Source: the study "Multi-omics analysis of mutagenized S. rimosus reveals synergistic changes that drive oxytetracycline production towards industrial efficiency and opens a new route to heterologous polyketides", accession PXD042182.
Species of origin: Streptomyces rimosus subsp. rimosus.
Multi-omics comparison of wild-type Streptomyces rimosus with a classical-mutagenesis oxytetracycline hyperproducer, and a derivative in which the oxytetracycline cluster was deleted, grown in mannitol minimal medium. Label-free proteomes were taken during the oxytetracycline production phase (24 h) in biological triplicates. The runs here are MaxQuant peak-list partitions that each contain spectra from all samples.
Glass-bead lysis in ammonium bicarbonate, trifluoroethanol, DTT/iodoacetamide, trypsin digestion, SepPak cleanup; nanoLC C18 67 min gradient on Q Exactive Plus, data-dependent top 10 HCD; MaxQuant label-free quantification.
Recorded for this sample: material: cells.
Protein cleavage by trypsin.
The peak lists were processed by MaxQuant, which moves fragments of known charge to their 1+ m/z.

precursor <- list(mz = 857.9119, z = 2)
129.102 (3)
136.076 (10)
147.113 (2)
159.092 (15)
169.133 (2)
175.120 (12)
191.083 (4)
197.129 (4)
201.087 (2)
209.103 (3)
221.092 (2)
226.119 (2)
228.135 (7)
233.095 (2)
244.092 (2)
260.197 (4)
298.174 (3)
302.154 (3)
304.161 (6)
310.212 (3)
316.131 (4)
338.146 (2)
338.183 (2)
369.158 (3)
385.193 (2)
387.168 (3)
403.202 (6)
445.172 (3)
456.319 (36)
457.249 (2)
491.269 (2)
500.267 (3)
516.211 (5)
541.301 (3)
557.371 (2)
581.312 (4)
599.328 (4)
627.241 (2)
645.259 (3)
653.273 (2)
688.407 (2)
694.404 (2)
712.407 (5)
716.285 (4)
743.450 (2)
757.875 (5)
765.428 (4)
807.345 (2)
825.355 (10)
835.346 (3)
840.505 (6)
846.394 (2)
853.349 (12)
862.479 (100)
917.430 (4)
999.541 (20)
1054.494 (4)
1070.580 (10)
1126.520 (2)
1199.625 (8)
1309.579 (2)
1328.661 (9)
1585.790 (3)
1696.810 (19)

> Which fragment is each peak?
* 175.120 = y1 +R
* 338.183 = y2 +Y
* 765.428 = y7
* 862.479 = y8 +P
* 999.541 = y9 +H
* 1070.580 = y10 +A
* 1199.625 = y11 +E
* 1328.661 = y12 +E
* 757.875 = y13^2+ +W
* 1585.790 = y14 +A
* 201.087 = b2 +EA
* 387.168 = b3 +W
* 516.211 = b4 +E
* 645.259 = b5 +E
* 716.285 = b6 +A
* 853.349 = b7 +H
* 491.269 = y9-H2O^2+
* 369.158 = b3-H2O
* 627.241 = b5-H2O
* 835.346 = b7-H2O
* 825.355 = a7
* 209.103 = int AH
* 316.131 = int WE
* 338.146 = int EAH
* 445.172 = int WEE
* 136.076 = imm Y
* 159.092 = imm W

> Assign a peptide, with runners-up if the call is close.
1) EAWEEAHPGGTVIYR - near certain, 99%

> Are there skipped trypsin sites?
The peptide contains none.